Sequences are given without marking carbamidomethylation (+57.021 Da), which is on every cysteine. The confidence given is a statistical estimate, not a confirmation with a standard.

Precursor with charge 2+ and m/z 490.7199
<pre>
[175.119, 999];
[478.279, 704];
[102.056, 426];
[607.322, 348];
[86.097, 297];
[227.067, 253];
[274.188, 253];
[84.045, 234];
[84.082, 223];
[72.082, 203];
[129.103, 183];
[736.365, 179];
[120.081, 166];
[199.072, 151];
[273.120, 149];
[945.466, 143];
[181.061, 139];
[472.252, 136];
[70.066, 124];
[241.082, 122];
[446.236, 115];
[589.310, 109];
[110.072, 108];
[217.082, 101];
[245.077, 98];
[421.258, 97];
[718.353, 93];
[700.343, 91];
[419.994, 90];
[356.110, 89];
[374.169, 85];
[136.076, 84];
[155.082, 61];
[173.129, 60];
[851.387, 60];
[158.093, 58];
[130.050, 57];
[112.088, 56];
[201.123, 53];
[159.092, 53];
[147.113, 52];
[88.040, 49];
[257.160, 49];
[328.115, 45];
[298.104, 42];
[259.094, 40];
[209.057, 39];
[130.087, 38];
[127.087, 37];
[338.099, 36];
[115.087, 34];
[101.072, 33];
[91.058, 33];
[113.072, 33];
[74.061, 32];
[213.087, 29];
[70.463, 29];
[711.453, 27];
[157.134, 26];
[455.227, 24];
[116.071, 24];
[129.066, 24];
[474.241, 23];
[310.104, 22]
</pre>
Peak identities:
mz,ion
175.119,y1
274.188,y2
421.258,y3
478.279,y4
607.322,y5
736.365,y6
851.387,y7
245.077,b2
158.093,y1-NH3
257.160,y2-NH3
589.310,y5-H2O
718.353,y6-H2O
227.067,b2-H2O
356.110,b3-H2O
102.056,a1
217.082,a2
241.082,internal-EE-H2O
259.094,internal-EE
72.082,immonium V
84.045,immonium E-H2O
88.040,immonium D
112.088,immonium R-NH3
120.081,immonium F
Suggested sequence: EDEEGFVR - secure, 99%
Modified residues: none; Bonds covered: 7 of 7; Measured neutral mass: 979.425 Da; Residues the ladder does not order: none

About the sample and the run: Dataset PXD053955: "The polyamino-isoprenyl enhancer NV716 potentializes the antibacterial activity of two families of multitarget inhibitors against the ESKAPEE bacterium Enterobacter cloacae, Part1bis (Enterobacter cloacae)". Source species: Enterobacter cloacae. The sample: strain: ATCC 23355; material: cell lysate; extract: streptavidin enrichment of click-labelled proteins. The sample was digested using trypsin. The mass spectrometer was Q Exactive Plus. The software merged each recognised isotope cluster into one peak at charge 1.